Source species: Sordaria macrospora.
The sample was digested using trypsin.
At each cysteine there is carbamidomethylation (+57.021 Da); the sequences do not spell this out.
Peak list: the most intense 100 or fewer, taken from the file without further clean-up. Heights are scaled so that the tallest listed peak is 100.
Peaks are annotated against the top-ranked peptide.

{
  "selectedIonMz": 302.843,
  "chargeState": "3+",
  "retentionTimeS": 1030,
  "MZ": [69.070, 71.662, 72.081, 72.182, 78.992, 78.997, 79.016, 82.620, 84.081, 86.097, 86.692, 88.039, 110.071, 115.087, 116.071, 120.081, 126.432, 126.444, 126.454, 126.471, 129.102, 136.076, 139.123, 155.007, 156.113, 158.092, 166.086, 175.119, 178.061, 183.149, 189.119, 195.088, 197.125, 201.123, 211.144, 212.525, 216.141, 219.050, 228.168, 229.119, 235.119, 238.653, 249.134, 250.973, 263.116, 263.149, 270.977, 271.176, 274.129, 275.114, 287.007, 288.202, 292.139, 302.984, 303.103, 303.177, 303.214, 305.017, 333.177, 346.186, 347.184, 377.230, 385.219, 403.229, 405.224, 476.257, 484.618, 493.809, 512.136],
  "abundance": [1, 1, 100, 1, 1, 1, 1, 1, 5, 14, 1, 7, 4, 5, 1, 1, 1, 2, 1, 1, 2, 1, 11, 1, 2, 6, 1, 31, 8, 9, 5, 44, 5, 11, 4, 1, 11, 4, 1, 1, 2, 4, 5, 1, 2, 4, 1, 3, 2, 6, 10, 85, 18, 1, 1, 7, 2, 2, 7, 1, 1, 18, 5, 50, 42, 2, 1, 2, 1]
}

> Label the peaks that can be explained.
175.119 [y1] | 288.202 [y2] | 403.229 [y3] | 195.088 [b2] | 292.139 [b3] | 405.224 [b4] | 158.092 [y1-NH3] | 271.176 [y2-NH3] | 385.219 [y3-H2O] | 274.129 [b3-H2O] | 377.230 [a4] | 183.149 [int. PL-CO] | 201.123 [int. DI-CO] | 211.144 [int. PL] | 229.119 [int. DI] | 235.119 [int. HP] | 72.081 [imm(V)] | 86.097 [imm(L/I)] | 88.039 [imm(D)] | 110.071 [imm(H)]

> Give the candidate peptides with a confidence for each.
GHPLVDIR (0.99)

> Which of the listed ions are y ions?
y1, y2 and y3.